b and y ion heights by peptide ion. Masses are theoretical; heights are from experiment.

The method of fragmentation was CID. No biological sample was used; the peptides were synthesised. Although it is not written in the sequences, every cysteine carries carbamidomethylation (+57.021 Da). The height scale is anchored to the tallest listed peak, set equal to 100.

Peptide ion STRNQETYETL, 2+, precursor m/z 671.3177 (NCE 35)
233.150 16 y2
345.188 3 b3
362.192 8 y3
459.231 2 b4
490.725 3 b8(2+)
525.255 8 y4
555.247 20 b9(2+)
587.290 12 b5
605.770 100 b10(2+)
626.303 11 y5
627.802 4 y10(2+)
716.332 16 b6
755.346 3 y6
817.380 20 b7
980.443 27 b8
997.447 2 y8
1109.486 41 b9
1210.533 2 b10

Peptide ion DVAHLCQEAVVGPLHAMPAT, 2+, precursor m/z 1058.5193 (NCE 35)
419.196 3 y4
423.199 5 b4
536.283 8 b5
627.292 4 y6
696.313 6 b6
740.376 2 y7
813.906 22 b15(2+)
824.372 7 b7
837.429 8 y8
847.424 2 y16(2+)
849.425 52 b16(2+)
894.450 44 y9
914.945 100 b17(2+)
915.953 39 y17(2+)
951.472 9 y18(2+)
953.415 12 b8
963.472 6 b18(2+)
993.519 20 y10
998.990 60 b19(2+)
1001.006 24 y19(2+)
1024.452 14 b9
1092.587 6 y11
1123.520 30 b10
1163.624 10 y12
1222.589 48 b11
1279.610 10 b12
1292.667 4 y13
1420.725 3 y14
1489.747 5 b14
1580.756 10 y15
1626.806 2 b15
1693.840 4 y16
1697.843 3 b16
1828.883 5 b17
1830.899 2 y17

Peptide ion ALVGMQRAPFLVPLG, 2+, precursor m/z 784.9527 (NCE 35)
286.176 37 y3
385.245 9 y4
472.259 1 b5
498.329 1 y5
536.292 3 b10(2+)
592.834 19 b11(2+)
600.317 1 b6
642.368 32 b12(2+)
643.358 3 y12(2+)
690.895 10 b13(2+)
692.892 9 y13(2+)
742.450 13 y7
747.437 38 b14(2+)
749.434 3 y14(2+)
756.419 7 b7
813.487 3 y8
827.456 13 b8
969.588 1 y9
1071.577 4 b10
1097.647 3 y10
1184.661 18 b11
1283.729 100 b12
1285.708 7 y12

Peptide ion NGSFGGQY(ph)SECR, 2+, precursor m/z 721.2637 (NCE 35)
259.104 6 b3
335.150 14 y2
406.172 2 b4
461.660 2 y6(2+)
463.194 2 b5
464.192 10 y3
490.171 6 y7(2+)
518.681 19 y8(2+)
520.215 4 b6
551.224 33 y4
592.216 62 y9(2+)
635.732 34 y10(2+)
648.274 10 b7
664.242 26 y11(2+)
794.254 50 y5
891.303 9 b8
922.312 12 y6
978.335 2 b9
979.334 53 y7
1036.355 100 y8
1107.378 7 b10
1183.424 30 y9
1267.409 4 b11
1270.456 2 y10

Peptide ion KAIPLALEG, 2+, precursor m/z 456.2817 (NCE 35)
200.139 2 b2
205.082 11 y2
297.702 2 b6(2+)
313.223 72 b3
318.166 9 y3
354.244 25 b7(2+)
389.203 6 y4
410.276 5 b4
418.766 100 b8(2+)
502.287 2 y5
523.360 17 b5
594.397 30 b6
599.340 84 y6
707.481 55 b7
712.424 2 y7
836.524 2 b8

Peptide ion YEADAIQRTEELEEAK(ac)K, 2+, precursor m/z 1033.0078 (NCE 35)
317.218 4 y2
388.255 12 y3
479.177 2 b4
517.298 16 y4
524.757 1 b9(2+)
550.214 1 b5
559.782 2 y9(2+)
637.833 2 y10(2+)
646.341 15 y5
653.799 4 b11(2+)
710.341 3 b12(2+)
758.404 2 y12(2+)
759.425 19 y6
774.862 6 b13(2+)
793.923 100 y13(2+)
839.384 3 b14(2+)
851.436 3 y14(2+)
874.902 4 b15(2+)
886.955 38 y15(2+)
888.467 14 y7
947.458 6 b8
951.476 6 y16(2+)
959.955 3 b16(2+)
1017.510 8 y8
1048.506 4 b9
1118.558 8 y9
1177.548 19 b10
1274.659 8 y10
1306.591 35 b11
1402.717 8 y11
1419.675 32 b12
1515.801 3 y12
1548.718 46 b13
1586.838 2 y13
1677.760 37 b14
1748.797 26 b15
1918.903 12 b16

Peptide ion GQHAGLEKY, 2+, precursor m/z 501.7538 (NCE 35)
182.081 10 y1
186.087 7 b2
305.166 18 y5(2+)
310.176 16 y2
323.146 15 b3
394.183 23 b4
409.214 100 y7(2+)
411.217 35 b8(2+)
439.219 7 y3
451.205 4 b5
473.243 1 y8(2+)
552.303 3 y4
564.289 21 b6
609.324 28 y5
680.361 35 y6
693.331 79 b7
817.420 34 y7
821.426 17 b8

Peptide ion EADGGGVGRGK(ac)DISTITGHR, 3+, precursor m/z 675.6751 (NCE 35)
201.087 3 b2
235.627 3 y4(2+)
292.169 5 y5(2+)
312.178 9 y2
316.114 6 b3
342.693 12 y6(2+)
369.199 42 y3
373.135 3 b4
386.209 18 y7(2+)
400.188 7 b9(2+)
428.699 7 b10(2+)
430.157 18 b5
442.751 27 y8(2+)
470.247 98 y4
487.178 8 b6
500.265 17 y9(2+)
513.752 14 b11(2+)
571.265 52 b12(2+)
583.331 63 y5
585.317 6 y10(2+)
586.247 21 b7
613.828 26 y11(2+)
627.807 18 b13(2+)
643.268 30 b8
684.379 47 y6
691.879 7 y12(2+)
720.389 100 y13(2+)
721.847 11 b15(2+)
769.924 26 y14(2+)
771.411 78 y7
778.389 12 b16(2+)
798.434 41 y15(2+)
799.369 16 b9
826.945 34 y16(2+)
828.913 16 b17(2+)
855.456 68 y17(2+)
856.391 22 b10
857.424 6 b18(2+)
884.495 21 y8
912.969 74 y18(2+)
925.953 12 b19(2+)
948.488 7 y19(2+)
999.522 16 y9
1026.496 5 b11
1141.523 9 b12
1254.607 2 b13
1341.639 1 b14

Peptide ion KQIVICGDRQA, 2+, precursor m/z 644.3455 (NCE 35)
257.161 6 b2
353.650 8 y6(2+)
370.245 11 b3
371.718 3 b6(2+)
374.215 19 y3
400.228 2 b7(2+)
410.193 3 y7(2+)
457.742 3 b8(2+)
459.727 3 y8(2+)
469.313 18 b4
489.242 6 y4
516.269 5 y9(2+)
535.792 18 b9(2+)
546.263 26 y5
580.298 19 y10(2+)
582.397 26 b5
599.822 100 b10(2+)
706.294 59 y6
742.428 8 b6
799.449 3 b7
819.378 69 y7
914.476 19 b8
918.446 64 y8
1031.530 64 y9
1070.578 10 b9
1159.589 43 y10

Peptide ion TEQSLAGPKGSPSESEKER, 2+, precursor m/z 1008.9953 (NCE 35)
304.162 2 y2
359.156 3 b3
432.257 11 y3
446.188 3 b4
524.749 3 y9(2+)
559.272 3 b5
561.299 3 y4
577.296 2 b12(2+)
617.307 2 y11(2+)
630.309 5 b6
648.331 31 y5
665.833 6 y12(2+)
685.333 3 b14(2+)
687.331 4 b7
694.344 19 y13(2+)
729.863 23 y14(2+)
777.374 5 y6
784.384 1 b8
786.405 16 y15(2+)
829.921 26 y16(2+)
864.406 7 y7
893.950 46 y17(2+)
912.479 7 b9
921.939 3 b18(2+)
958.471 8 y18(2+)
961.458 71 y8
969.500 18 b10
1048.491 25 y9
1056.532 21 b11
1105.512 84 y10
1153.585 1 b12
1233.607 8 y11
1330.660 62 y12
1369.659 21 b14
1387.681 100 y13
1456.691 1 b15
1458.718 42 y14
1571.802 4 y15
1585.734 7 b16
1658.834 4 y16
1713.829 2 b17
1842.872 7 b18

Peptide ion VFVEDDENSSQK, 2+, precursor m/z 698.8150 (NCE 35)
247.144 45 b2
275.171 2 y2
346.213 18 b3
362.203 12 y3
404.178 70 y7(2+)
449.235 12 y4
475.255 12 b4
563.278 18 y5
575.747 61 y10(2+)
590.282 15 b5
649.281 21 y11(2+)
692.321 18 y6
705.309 3 b6
807.348 30 y7
834.352 9 b7
922.375 65 y8
948.395 8 b8
1035.427 11 b9
1051.417 94 y9
1122.459 3 b10
1150.486 100 y10
1250.517 11 b11

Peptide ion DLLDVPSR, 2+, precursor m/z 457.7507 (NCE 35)
175.119 2 y1
229.118 69 b2
262.151 1 y2
342.202 56 b3
343.695 17 y6(2+)
359.204 63 y3
556.298 44 b5
573.299 100 y5
686.383 97 y6

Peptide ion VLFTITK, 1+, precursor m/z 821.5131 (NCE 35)
248.160 15 y2
360.228 26 b3
361.245 46 y3
461.276 87 b4
462.292 69 y4
574.360 30 b5
609.361 100 y5
675.408 36 b6
722.445 13 y6

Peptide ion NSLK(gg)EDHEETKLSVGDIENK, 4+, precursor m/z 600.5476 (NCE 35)
202.082 5 b2
261.156 14 y2
279.156 2 b4(2+)
315.166 9 b3
343.677 1 b5(2+)
356.497 2 b8(3+)
387.703 2 y7(2+)
390.198 3 y3
399.511 2 b9(3+)
401.190 1 b6(2+)
431.219 2 y8(2+)
433.193 1 b10(3+)
444.905 1 y12(3+)
469.720 4 b7(2+)
475.892 2 b11(3+)
487.761 6 y9(2+)
487.919 6 y13(3+)
503.282 12 y4
513.586 2 b12(3+)
533.606 26 y14(3+)
534.241 11 b8(2+)
542.597 5 b13(3+)
551.809 7 y10(2+)
557.304 9 b4
571.948 100 y15(3+)
594.627 2 b15(3+)
614.962 23 y16(3+)
618.309 6 y5
632.969 6 b16(3+)
649.286 4 b10(2+)
666.854 7 y12(2+)
670.664 8 b17(3+)
675.331 24 y6
686.347 11 b5
695.675 55 y17(3+)
713.334 14 b11(2+)
731.375 15 y13(2+)
733.369 77 y18(3+)
751.693 13 b19(3+)
762.380 65 y19(3+)
769.876 2 b12(2+)
774.399 8 y7
799.905 2 y14(2+)
801.374 4 b6
813.392 3 b13(2+)
857.418 3 y15(2+)
861.431 8 y8
862.926 4 b14(2+)
891.437 1 b15(2+)
921.939 3 y16(2+)
948.950 4 b16(2+)
974.515 4 y9
1005.492 3 b17(2+)